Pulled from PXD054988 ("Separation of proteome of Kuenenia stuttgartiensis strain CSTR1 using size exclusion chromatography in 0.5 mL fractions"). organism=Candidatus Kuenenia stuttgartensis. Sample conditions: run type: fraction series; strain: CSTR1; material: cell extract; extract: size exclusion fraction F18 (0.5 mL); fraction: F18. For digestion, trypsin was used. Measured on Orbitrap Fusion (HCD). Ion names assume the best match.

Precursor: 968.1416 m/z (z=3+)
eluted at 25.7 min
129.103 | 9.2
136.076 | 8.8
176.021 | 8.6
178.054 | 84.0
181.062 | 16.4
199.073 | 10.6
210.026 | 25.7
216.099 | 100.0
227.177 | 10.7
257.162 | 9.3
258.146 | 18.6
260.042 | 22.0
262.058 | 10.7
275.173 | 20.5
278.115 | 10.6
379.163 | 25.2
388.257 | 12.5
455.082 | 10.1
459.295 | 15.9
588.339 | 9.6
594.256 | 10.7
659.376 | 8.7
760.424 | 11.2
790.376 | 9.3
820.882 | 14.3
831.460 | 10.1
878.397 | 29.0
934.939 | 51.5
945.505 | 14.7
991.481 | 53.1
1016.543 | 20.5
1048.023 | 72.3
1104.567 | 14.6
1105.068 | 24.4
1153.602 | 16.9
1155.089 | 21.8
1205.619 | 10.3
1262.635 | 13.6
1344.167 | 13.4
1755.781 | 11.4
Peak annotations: 275.173 [y2 +QK]; 388.257 [y3 +I]; 459.295 [y4 +A]; 588.339 [y5 +E]; 659.376 [y6 +A]; 760.424 [y7 +T]; 831.460 [y8 +A]; 945.505 [y9 +N]; 1016.543 [y10 +A]; 1153.602 [y11 +H]; 820.882 [y15^2]; 1755.781 [y16 +D]; 878.397 [y16^2]; 934.939 [y17^2 +I]; 991.481 [y18^2 +I]; 1048.023 [y19^2 +L]; 1104.567 [y20^2 +I]; 1155.089 [y21^2 +T]; 1205.619 [y22^2 +T]; 1262.635 [y23^2 +N]; 1344.167 [y24^2 +Y]; 216.099 [b2 +SQ]; 379.163 [b3 +Y]; 594.256 [b5 +NT]; 129.103 [y1-H2O]; 257.162 [y2-H2O]; 258.146 [y2-NH3]; 199.073 [b2-NH3]; 790.376 [b7-H2O]; 227.177 [int. IL]; 278.115 [int. YN]; 136.076 [Imm-Y]; 1105.068 [y20^2 13C]
Match: SQYNTTILIIDDNEEHANATAEAIQK
Probability: 0.99
Formula: C123H196N34O47; Order not fixed by the main ion series: S1-Q2, D12-E15, Q25-K26